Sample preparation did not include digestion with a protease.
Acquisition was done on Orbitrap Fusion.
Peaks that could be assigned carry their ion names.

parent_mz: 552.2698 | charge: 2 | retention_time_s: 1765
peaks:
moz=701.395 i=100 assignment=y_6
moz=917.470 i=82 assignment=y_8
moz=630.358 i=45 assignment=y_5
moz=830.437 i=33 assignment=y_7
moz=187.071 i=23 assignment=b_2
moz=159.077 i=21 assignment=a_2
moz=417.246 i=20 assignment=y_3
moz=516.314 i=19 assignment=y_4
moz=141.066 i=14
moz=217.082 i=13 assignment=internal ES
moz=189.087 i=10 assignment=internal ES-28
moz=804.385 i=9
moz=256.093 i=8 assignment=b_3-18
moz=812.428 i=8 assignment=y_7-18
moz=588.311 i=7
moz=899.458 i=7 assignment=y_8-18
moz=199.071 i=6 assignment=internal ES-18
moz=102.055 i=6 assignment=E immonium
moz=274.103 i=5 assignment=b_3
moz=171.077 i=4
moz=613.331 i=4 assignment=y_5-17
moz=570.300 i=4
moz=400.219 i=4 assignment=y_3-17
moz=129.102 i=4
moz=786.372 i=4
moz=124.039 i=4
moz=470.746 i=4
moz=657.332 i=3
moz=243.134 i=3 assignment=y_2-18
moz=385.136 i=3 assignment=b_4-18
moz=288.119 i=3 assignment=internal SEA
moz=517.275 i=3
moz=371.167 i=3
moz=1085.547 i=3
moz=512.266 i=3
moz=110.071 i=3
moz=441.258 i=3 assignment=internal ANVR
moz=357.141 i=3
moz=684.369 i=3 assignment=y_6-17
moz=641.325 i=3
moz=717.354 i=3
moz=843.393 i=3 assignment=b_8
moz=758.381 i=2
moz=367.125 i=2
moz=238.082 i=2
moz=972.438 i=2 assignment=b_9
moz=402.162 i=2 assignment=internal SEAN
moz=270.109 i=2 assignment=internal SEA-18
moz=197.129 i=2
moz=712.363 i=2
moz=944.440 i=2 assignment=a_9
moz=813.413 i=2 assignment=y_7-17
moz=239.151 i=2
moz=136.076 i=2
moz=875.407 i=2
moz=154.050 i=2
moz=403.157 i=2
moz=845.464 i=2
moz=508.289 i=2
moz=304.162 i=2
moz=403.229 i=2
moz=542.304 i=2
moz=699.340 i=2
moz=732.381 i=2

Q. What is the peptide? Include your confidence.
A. GESEANVREI
Confidence: almost certain